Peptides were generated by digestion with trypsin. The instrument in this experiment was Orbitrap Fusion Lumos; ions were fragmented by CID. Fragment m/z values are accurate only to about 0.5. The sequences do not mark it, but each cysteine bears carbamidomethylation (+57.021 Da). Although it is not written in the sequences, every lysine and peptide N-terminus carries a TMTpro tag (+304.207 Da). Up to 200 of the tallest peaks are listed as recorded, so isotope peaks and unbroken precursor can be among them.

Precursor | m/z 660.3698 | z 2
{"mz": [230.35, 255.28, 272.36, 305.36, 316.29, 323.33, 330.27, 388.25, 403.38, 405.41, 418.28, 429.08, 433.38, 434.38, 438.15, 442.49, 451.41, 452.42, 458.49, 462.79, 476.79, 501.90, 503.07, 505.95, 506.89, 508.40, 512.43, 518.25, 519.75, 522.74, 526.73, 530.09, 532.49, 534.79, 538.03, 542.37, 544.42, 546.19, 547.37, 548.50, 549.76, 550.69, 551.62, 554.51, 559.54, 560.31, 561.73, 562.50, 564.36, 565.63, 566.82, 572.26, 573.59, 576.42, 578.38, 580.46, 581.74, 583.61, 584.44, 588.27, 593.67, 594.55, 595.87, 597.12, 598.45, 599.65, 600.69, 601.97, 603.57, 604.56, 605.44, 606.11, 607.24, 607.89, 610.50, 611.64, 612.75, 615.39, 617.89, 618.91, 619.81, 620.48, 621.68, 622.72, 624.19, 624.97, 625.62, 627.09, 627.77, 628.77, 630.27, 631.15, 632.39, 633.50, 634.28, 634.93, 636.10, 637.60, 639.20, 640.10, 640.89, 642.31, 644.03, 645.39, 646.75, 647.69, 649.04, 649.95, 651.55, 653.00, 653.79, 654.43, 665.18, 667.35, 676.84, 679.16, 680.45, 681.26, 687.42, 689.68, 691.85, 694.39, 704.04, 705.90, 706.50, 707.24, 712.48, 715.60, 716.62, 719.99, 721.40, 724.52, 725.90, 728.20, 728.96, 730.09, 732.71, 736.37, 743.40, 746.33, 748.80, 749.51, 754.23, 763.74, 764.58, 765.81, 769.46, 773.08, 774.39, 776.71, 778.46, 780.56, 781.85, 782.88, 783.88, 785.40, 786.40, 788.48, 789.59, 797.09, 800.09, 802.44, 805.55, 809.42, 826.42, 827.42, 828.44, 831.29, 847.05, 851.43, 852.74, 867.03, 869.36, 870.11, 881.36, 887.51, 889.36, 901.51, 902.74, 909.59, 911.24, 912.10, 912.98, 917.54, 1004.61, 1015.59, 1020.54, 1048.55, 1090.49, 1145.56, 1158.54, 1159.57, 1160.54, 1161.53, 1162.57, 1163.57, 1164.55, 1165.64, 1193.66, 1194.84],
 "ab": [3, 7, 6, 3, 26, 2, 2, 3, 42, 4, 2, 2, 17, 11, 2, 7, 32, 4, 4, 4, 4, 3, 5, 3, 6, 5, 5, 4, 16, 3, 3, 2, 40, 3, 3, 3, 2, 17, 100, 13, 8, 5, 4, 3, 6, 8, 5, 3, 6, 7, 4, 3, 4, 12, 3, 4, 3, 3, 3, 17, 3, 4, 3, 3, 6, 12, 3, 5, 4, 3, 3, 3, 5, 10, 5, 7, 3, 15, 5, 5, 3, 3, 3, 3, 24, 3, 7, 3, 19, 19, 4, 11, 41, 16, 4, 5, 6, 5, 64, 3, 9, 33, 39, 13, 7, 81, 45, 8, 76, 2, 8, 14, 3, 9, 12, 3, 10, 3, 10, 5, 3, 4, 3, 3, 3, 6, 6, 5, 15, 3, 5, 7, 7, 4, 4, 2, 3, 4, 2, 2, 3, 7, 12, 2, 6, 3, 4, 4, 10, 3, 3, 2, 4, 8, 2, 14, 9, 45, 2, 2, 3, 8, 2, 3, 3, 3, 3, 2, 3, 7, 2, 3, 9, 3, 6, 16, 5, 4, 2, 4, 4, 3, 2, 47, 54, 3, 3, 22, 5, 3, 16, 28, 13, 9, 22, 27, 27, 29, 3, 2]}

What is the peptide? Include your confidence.
QLLEEMPR (strong, 90%)

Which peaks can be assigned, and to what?
403.38 [y3] | 433.38 [b1] | 651.55 [precursor-18^2] | 774.39 [y6] | 788.48 [b4] | 789.59 [b4 13C] | 887.51 [y7] | 917.54 [b5] | 1048.55 [b6] | 1145.56 [b7]

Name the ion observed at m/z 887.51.
The ion observed at m/z 887.51 is y7. It represents the last 7 residues (LLEEMPR), charge 1+.

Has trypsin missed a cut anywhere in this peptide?
Zero.

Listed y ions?
y3, y6 and y7.